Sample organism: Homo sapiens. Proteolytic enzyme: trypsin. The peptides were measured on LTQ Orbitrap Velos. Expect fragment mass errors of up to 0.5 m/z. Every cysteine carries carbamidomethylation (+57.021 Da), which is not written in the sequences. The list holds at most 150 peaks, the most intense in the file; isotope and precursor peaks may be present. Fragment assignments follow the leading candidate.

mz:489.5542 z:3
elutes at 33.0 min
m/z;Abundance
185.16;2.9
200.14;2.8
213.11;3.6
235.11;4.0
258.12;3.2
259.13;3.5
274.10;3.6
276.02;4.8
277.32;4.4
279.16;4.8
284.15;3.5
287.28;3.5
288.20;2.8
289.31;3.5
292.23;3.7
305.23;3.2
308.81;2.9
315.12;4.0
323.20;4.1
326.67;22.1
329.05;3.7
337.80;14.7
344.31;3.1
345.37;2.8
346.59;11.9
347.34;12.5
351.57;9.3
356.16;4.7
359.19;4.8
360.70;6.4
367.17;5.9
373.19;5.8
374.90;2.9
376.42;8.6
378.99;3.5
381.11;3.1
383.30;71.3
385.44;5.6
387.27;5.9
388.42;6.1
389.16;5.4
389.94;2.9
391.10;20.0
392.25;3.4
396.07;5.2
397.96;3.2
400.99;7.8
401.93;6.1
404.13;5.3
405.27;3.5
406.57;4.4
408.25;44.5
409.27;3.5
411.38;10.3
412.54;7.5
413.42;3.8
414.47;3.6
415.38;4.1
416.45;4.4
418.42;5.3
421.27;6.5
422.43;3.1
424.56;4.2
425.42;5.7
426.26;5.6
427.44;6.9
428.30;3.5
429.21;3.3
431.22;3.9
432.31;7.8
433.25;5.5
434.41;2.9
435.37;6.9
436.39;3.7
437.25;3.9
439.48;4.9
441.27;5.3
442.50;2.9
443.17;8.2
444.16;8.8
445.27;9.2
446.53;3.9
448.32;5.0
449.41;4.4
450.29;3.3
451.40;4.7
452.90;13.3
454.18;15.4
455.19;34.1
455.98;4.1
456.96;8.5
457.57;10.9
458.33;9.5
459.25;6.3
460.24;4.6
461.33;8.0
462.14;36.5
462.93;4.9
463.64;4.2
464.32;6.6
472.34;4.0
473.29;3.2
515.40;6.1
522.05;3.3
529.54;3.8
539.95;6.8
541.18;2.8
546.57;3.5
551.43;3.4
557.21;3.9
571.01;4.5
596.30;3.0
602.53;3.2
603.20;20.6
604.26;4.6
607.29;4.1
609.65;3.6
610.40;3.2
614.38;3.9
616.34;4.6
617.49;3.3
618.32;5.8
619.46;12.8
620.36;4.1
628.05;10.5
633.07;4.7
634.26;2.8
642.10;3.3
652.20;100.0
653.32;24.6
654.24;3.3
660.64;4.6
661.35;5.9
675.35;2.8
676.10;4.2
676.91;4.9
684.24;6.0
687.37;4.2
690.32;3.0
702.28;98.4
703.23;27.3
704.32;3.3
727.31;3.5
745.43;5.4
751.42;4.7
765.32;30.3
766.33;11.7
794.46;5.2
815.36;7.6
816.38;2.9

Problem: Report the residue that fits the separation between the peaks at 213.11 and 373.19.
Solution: That is a gap of 160.08, so it matches cysteine (C) with carbamidomethylation (residue mass 160.03).

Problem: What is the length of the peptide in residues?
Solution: It has 12 residues.

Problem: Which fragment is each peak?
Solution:
* 652.20 = y5
* 326.67 = y5^2+
* 765.32 = y6
* 383.30 = y6^2+
* 628.05 = y10^2+
* 213.11 = b2
* 373.19 = b3
* 603.20 = b5
* 702.28 = b6
* 351.57 = b6^2+
* 815.36 = b7
* 408.25 = b7^2+
* 604.26 = b5 13C
* 653.32 = y5 13C
* 703.23 = b6 13C
* 766.33 = y6 13C
* 816.38 = b7 13C

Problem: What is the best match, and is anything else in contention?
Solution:
- VLCDDVICDETK | very high